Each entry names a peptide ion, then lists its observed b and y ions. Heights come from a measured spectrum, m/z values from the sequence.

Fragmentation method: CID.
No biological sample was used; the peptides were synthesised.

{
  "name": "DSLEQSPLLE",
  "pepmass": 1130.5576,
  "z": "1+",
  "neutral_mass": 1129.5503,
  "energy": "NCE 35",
  "mz": [316.150, 374.229, 445.193, 471.281, 558.313, 573.251, 660.284, 686.372, 757.336, 815.415, 870.420, 928.499, 983.504, 1015.531],
  "intensity": [1, 1, 1, 25, 11, 2, 15, 6, 2, 3, 19, 4, 100, 4],
  "ann": ["b3", "y3", "b4", "y4", "y5", "b5", "b6", "y6", "b7", "y7", "b8", "y8", "b9", "y9"]
}

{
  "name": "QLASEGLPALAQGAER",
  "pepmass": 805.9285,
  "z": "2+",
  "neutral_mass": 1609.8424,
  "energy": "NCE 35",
  "mz": [242.150, 304.162, 375.199, 400.219, 408.222, 432.220, 513.291, 529.262, 541.801, 560.279, 586.283, 606.323, 631.316, 649.839, 685.357, 699.367, 741.899, 744.400, 796.420, 815.437, 867.457, 912.490, 980.541, 1025.574, 1051.578, 1082.595, 1211.638, 1236.658, 1298.670, 1307.695, 1369.707],
  "intensity": [5, 2, 1, 1, 1, 4, 1, 2, 3, 5, 1, 2, 8, 3, 8, 3, 6, 7, 100, 1, 1, 21, 1, 3, 2, 3, 1, 1, 1, 1, 16],
  "ann": ["b2", "y2", "y3", "b4", "y8^2", "y4", "y10^2", "b5", "y11^2", "y5", "b6", "y12^2", "y6", "y13^2", "y14^2", "b7", "y15^2", "y7", "b8", "y8", "b9", "y9", "b10", "y10", "b11", "y11", "y12", "b13", "y13", "b14", "y14"]
}

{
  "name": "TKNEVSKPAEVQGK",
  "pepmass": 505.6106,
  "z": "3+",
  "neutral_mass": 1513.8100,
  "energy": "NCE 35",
  "mz": [147.113, 204.134, 216.134, 230.150, 280.656, 286.656, 316.174, 330.172, 332.193, 344.193, 364.701, 394.219, 428.748, 431.261, 442.745, 472.264, 473.235, 478.264, 521.798, 542.785, 560.304, 572.304, 586.320, 592.320, 631.341, 643.341, 656.349, 659.336, 684.859, 707.388, 728.394, 787.431, 856.489, 943.521, 955.521, 1042.589, 1084.563, 1171.632, 1183.632],
  "intensity": [1, 2, 4, 9, 1, 1, 1, 1, 1, 3, 36, 2, 3, 5, 1, 10, 3, 1, 10, 2, 5, 5, 12, 1, 6, 100, 2, 6, 1, 2, 34, 9, 2, 3, 1, 1, 1, 1, 1],
  "ann": ["y1", "y2", "y4^2", "b2", "y5^2", "b5^2", "y6^2", "b6^2", "y3", "b3", "y7^2", "b7^2", "y8^2", "y4", "b8^2", "y9^2", "b4", "b9^2", "y10^2", "b10^2", "y5", "b5", "y11^2", "b11^2", "y6", "y12^2", "b12^2", "b6", "b13^2", "y13^2", "y7", "b7", "y8", "y9", "b9", "y10", "b10", "y11", "b11"]
}

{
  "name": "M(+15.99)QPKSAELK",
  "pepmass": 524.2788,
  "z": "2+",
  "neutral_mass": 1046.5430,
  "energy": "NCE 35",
  "mz": [251.128, 260.197, 274.158, 276.101, 330.163, 338.205, 386.732, 389.239, 394.684, 451.226, 547.309, 588.281, 659.318, 675.404, 772.456, 788.361, 900.515, 901.445],
  "intensity": [1, 59, 2, 20, 1, 2, 11, 7, 4, 3, 11, 6, 4, 6, 100, 80, 3, 21],
  "ann": ["b4^2", "y2", "y5^2", "b2", "b6^2", "y6^2", "y7^2", "y3", "b7^2", "b8^2", "y5", "b5", "b6", "y6", "y7", "b7", "y8", "b8"]
}

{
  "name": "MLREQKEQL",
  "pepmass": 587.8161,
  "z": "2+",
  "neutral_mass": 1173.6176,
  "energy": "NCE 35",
  "mz": [245.132, 259.153, 260.160, 323.182, 329.671, 387.703, 389.203, 393.718, 401.233, 458.239, 465.754, 517.298, 522.269, 522.296, 530.276, 645.357, 658.334, 774.399, 786.429, 915.472, 930.500, 1043.530, 1043.584],
  "intensity": [4, 1, 11, 1, 1, 1, 4, 9, 16, 24, 9, 15, 100, 100, 28, 9, 47, 5, 78, 61, 8, 2, 2],
  "ann": ["b2", "y4^2", "y2", "y5^2", "b5^2", "y6^2", "y3", "b6^2", "b3", "b7^2", "y7^2", "y4", "b8^2", "y8^2", "b4", "y5", "b5", "y6", "b6", "b7", "y7", "b8", "y8"]
}

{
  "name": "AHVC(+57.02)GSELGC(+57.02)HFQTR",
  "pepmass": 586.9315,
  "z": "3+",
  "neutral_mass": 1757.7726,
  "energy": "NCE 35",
  "mz": [175.119, 209.103, 263.116, 276.150, 276.167, 308.172, 344.680, 371.153, 404.225, 424.695, 453.206, 468.202, 509.748, 525.224, 536.221, 551.294, 574.269, 604.750, 612.256, 617.785, 646.296, 678.285, 688.353, 726.311, 741.298, 742.314, 775.846, 792.838, 844.375, 848.383, 854.383, 905.405, 911.404, 1018.489, 1071.435, 1147.531, 1234.563, 1291.585],
  "intensity": [1, 15, 1, 1, 1, 8, 1, 1, 3, 2, 4, 2, 7, 2, 1, 8, 2, 2, 1, 2, 13, 1, 5, 49, 6, 3, 100, 1, 1, 1, 1, 5, 1, 2, 1, 1, 1, 1],
  "ann": ["y1", "b2", "b5^2", "y4^2", "y2", "b3", "y5^2", "b7^2", "y3", "y6^2", "y7^2", "b4", "y8^2", "b5", "b10^2", "y4", "y9^2", "b11^2", "b6", "y10^2", "y11^2", "b12^2", "y5", "y12^2", "b7", "b13^2", "y13^2", "b14^2", "y14^2", "y6", "b8", "y7", "b9", "y8", "b10", "y9", "y10", "y11"]
}

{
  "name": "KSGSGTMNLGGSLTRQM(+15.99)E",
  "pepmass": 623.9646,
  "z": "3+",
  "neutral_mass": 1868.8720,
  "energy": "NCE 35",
  "mz": [180.598, 209.108, 216.134, 259.632, 273.156, 290.131, 295.096, 325.152, 340.655, 360.188, 382.174, 397.197, 417.209, 423.154, 438.716, 440.713, 467.227, 469.224, 495.737, 497.735, 518.257, 539.253, 554.277, 579.255, 595.795, 646.319, 649.297, 676.818, 680.303, 724.370, 727.342, 763.340, 788.399, 793.387, 799.369, 827.880, 861.917, 871.396, 876.424, 880.419, 933.446, 937.441, 990.467, 994.462, 1077.499, 1107.546, 1190.583, 1221.589],
  "intensity": [1, 1, 1, 2, 1, 1, 12, 1, 3, 2, 3, 10, 1, 14, 11, 5, 7, 11, 6, 13, 3, 18, 4, 42, 55, 21, 2, 2, 92, 61, 2, 12, 73, 14, 24, 3, 100, 73, 17, 6, 8, 8, 6, 7, 5, 1, 1, 1],
  "ann": ["b4^2", "b5^2", "b2", "b6^2", "b3", "y4^2", "y2", "b7^2", "y5^2", "b4", "b8^2", "y6^2", "b5", "y3", "b9^2", "y7^2", "b10^2", "y8^2", "b11^2", "y9^2", "b6", "b12^2", "y10^2", "y4", "b13^2", "b14^2", "b7", "y12^2", "y5", "b15^2", "y13^2", "b8", "b16^2", "y6", "y15^2", "y16^2", "b17^2", "y17^2", "b9", "y7", "b10", "y8", "b11", "y9", "b12", "y10", "b13", "y11"]
}

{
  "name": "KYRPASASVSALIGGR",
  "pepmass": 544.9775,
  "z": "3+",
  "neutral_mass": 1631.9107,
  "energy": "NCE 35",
  "mz": [175.119, 232.140, 258.169, 273.163, 289.162, 292.166, 293.687, 337.203, 352.198, 386.737, 387.716, 402.246, 430.253, 431.233, 448.267, 465.772, 480.767, 509.288, 515.330, 524.283, 559.801, 586.367, 593.333, 616.343, 616.357, 671.383, 673.399, 701.396, 703.389, 729.907, 752.915, 772.468, 774.426, 859.500, 861.458, 930.537, 960.526, 1017.569, 1047.558, 1088.606, 1118.595, 1185.659, 1231.679],
  "intensity": [4, 3, 2, 1, 33, 1, 1, 2, 1, 3, 8, 45, 1, 12, 2, 2, 33, 3, 48, 37, 17, 26, 4, 35, 35, 3, 99, 10, 94, 3, 100, 5, 5, 2, 4, 1, 6, 1, 1, 1, 1, 1, 1],
  "ann": ["y1", "y2", "y5^2", "b4^2", "y3", "b2", "y6^2", "y7^2", "b6^2", "y8^2", "b7^2", "y4", "y9^2", "b8^2", "b3", "y10^2", "b9^2", "y11^2", "y5", "b10^2", "b11^2", "y6", "y13^2", "b12^2", "b5", "y14^2", "y7", "b14^2", "b6", "b15^2", "y15^2", "y8", "b7", "y9", "b8", "y10", "b9", "y11", "b10", "y12", "b11", "y13", "b12"]
}

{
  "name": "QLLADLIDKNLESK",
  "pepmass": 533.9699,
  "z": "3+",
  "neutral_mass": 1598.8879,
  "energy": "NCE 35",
  "mz": [182.097, 234.145, 238.639, 242.150, 295.661, 355.234, 359.708, 363.187, 417.222, 426.271, 473.764, 476.271, 505.798, 530.306, 541.298, 562.819, 587.819, 590.314, 619.361, 623.338, 654.382, 679.880, 683.882, 718.409, 727.398, 736.422, 767.466, 833.436, 882.493, 946.520, 1010.588, 1124.631],
  "intensity": [1, 23, 1, 3, 1, 2, 9, 4, 9, 1, 9, 3, 1, 15, 1, 1, 40, 6, 1, 100, 1, 73, 5, 4, 3, 1, 1, 8, 1, 1, 1, 1],
  "ann": ["y3^2", "y2", "y4^2", "b2", "y5^2", "b3", "y6^2", "y3", "y7^2", "b4", "y8^2", "y4", "b9^2", "y9^2", "b5", "b10^2", "y10^2", "y5", "b11^2", "y11^2", "b6", "y12^2", "b12^2", "y6", "b13^2", "y13^2", "b7", "y7", "b8", "y8", "b9", "b10"]
}

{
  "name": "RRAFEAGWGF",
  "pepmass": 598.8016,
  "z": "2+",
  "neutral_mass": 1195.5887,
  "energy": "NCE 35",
  "mz": [223.108, 313.210, 330.682, 366.201, 384.247, 394.712, 409.187, 466.208, 487.751, 516.262, 520.751, 531.315, 537.246, 660.358, 666.288, 731.395, 788.416, 813.357, 884.394, 974.495, 1031.517, 1040.495],
  "intensity": [30, 16, 89, 21, 5, 43, 20, 15, 92, 100, 9, 26, 24, 46, 5, 10, 19, 4, 6, 4, 6, 10],
  "ann": ["y2", "b2", "b5^2", "b6^2", "b3", "b7^2", "y3", "y4", "b8^2", "b9^2", "y9^2", "b4", "y5", "b5", "y6", "b6", "b7", "y7", "y8", "b8", "b9", "y9"]
}